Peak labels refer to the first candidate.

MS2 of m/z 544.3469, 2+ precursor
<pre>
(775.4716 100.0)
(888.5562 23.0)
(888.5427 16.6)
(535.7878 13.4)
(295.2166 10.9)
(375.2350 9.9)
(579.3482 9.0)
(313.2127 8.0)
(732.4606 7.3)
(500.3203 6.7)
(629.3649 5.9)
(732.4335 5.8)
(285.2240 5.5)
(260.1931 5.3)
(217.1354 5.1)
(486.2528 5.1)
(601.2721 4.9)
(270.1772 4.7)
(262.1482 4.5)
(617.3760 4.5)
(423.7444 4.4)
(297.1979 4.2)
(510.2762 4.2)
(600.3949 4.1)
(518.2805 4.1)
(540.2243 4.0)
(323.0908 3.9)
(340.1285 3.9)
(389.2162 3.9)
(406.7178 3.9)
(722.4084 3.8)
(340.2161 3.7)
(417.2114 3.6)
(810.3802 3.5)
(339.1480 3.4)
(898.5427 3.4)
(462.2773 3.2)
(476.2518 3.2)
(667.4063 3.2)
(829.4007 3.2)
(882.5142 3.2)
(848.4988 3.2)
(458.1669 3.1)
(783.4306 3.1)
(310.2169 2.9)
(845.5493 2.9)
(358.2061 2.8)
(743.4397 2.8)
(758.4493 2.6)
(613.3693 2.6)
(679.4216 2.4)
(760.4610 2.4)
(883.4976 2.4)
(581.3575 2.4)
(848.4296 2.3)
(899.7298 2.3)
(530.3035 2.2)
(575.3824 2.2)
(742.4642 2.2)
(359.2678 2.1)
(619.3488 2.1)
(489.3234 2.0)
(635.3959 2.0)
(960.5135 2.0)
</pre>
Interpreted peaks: y2 +LK (260.1931), y3 +V (359.2678), y5 +GY (579.3482), y7 +PV (775.4716), y8 +L (888.5562), y7-17 (758.4493), y9-17^2 (500.3203), b3-18 (295.2166), a3 (285.2240), internal-PVGY (417.2114), internal-PVGYVL (629.3649)
Top candidate: AKLPVGYVLK (high)
Monoisotopic mass: 1086.6801 Da; Precursor error: -0.8 ppm; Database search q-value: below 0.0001; Species: Flavobacterium johnsoniae; Neutral mass: 1086.679 Da

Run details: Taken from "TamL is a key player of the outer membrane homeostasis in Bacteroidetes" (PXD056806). Source species: Flavobacterium johnsoniae. Sample conditions: medium: CYE medium. The proteins had been digested by trypsin. Measured on timsTOF Pro.